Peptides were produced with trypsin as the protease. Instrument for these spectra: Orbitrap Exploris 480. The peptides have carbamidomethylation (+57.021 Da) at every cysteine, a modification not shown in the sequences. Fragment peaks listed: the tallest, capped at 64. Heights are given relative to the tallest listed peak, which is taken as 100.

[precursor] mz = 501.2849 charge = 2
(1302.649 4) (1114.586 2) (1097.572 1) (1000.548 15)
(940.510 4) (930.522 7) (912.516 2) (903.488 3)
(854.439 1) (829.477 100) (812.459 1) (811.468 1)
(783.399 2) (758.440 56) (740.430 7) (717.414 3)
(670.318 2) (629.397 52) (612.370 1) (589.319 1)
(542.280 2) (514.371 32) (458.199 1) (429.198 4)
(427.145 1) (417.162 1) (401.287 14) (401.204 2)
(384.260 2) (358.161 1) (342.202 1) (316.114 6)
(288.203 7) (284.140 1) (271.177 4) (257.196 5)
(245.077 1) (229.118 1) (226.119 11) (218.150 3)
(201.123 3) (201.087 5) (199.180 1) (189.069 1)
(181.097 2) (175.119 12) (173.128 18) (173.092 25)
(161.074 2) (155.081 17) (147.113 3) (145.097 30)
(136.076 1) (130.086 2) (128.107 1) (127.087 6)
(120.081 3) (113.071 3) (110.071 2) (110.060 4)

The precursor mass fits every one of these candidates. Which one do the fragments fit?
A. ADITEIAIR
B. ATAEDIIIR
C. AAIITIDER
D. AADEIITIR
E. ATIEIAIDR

The answer is B, ATAEDIIIR.

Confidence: 99%
Peak assignments: 145.097 is a2; 155.081 is b2-H2O; 173.092 is b2; 175.119 is y1; 201.087 is internal AE; 226.119 is b3-H2O; 229.118 is internal DI; 245.077 is internal ED; 271.177 is y2-NH3; 288.203 is y2; 316.114 is internal AED; 342.202 is internal DII; 358.161 is internal EDI; 384.260 is y3-NH3; 401.287 is y3; 417.162 is internal TAED; 429.198 is internal AEDI; 514.371 is y4; 612.370 is y5-NH3; 629.397 is y5; 740.430 is y6-H2O; 758.440 is y6; 811.468 is y7-H2O; 829.477 is y7; 912.516 is y8-H2O; 930.522 is y8
Likely co-fragmented peptide: TVGMNPWKEEIAK (3+), giving 147.113 is y1; 201.123 is b2; 218.150 is y2; 589.319 is y5; 717.414 is y6; 903.488 is y7; 1000.548 is y8; 1114.586 is y9; 1302.649 is y11